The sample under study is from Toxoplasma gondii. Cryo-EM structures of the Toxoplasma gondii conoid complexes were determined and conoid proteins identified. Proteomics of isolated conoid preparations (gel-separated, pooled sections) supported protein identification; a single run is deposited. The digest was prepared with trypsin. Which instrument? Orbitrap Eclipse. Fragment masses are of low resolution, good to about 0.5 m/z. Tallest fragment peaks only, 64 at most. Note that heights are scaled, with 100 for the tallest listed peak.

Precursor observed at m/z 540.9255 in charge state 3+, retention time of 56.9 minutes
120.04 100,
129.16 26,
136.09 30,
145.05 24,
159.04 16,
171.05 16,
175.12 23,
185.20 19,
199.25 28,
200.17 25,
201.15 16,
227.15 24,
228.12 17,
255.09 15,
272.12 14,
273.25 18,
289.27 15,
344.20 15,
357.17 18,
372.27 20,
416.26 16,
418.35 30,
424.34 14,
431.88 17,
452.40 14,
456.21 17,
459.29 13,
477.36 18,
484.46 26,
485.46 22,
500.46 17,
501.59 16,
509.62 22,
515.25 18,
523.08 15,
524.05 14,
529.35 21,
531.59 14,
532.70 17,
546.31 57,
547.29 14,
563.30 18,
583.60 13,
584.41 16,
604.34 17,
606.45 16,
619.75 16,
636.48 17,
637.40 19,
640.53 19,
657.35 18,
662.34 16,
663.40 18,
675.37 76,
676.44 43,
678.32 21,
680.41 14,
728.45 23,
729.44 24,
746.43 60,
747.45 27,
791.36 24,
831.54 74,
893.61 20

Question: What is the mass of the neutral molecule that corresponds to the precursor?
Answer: 1619.755 Da, which is the difference m/z − 1.00728 multiplied by 3.

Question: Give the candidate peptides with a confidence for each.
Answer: SGAGVLENFAEQENR
ID confidence: 99%

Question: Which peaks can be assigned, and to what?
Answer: 175.12: y1 | 289.27: y2 | 418.35: y3 | 546.31: y4 | 675.37: y5 | 746.43: y6 | 893.61: y7 | 145.05: b2 | 273.25: b4 | 372.27: b5 | 728.45: b8 | 729.44: y6-NH3 | 529.35: y4-NH3 or b11-H2O++ | 120.04: imm F | 547.29: y4 13C | 676.44: y5 13C | 747.45: y6 13C

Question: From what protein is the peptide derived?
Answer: Uncharacterized protein (TGME49_278450, S8EWC4), residues 374 to 388.